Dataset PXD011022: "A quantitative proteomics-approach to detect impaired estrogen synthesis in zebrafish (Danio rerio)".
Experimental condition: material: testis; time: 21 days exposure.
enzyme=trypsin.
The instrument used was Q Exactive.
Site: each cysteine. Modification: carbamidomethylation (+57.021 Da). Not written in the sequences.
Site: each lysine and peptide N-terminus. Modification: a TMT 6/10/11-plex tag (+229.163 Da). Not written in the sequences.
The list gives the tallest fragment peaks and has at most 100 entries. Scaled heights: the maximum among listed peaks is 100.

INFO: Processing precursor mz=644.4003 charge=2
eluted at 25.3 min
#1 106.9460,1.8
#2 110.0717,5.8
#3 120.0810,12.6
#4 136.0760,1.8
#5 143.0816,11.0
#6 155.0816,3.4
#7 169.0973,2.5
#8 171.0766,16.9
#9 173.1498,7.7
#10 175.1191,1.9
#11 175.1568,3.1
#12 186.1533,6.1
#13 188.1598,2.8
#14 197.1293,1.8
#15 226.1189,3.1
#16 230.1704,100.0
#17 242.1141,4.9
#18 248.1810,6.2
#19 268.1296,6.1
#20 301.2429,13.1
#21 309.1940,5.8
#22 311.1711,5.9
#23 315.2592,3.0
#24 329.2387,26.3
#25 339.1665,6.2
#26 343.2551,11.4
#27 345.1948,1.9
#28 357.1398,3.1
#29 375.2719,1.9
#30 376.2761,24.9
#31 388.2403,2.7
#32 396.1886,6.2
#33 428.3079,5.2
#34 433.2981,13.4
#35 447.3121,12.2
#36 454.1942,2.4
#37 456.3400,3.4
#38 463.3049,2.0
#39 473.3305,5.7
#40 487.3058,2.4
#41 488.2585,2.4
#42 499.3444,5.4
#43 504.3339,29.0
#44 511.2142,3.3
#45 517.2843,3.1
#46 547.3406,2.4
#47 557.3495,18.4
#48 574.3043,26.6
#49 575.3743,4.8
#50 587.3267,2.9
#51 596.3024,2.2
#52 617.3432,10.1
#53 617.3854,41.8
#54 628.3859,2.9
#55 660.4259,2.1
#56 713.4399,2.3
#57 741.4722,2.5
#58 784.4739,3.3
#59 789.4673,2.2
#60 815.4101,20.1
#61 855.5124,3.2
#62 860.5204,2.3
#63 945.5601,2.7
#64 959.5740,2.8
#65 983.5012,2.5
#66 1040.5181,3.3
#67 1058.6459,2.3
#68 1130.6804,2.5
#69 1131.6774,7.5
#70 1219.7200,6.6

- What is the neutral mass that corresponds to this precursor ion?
  1286.786 Da. Working: subtract the proton mass 1.00728 from the m/z, then multiply by 2.

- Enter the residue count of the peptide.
  Peptide length = 8 residues.

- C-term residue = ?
  Residue: lysine (K).

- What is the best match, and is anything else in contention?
  VVAELNGK
ID confidence: 0.99
Also possible: none close

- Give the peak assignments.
  230.1704 -> intact tag, 301.2429 -> a1, 329.2387 -> b1, 376.2761 -> y1, 428.3079 -> b2, 433.2981 -> y2, 499.3444 -> b3, 547.3406 -> y3, 628.3859 -> b4, 660.4259 -> y4, 741.4722 -> b5, 789.4673 -> y5, 855.5124 -> b6, 959.5740 -> y7
Probable co-eluting peptide: LIQEAAGK [z=2] - 456.3400 -> b2, 504.3339 -> y3, 575.3743 -> y4, 713.4399 -> b4, 784.4739 -> b5, 945.5601 -> y7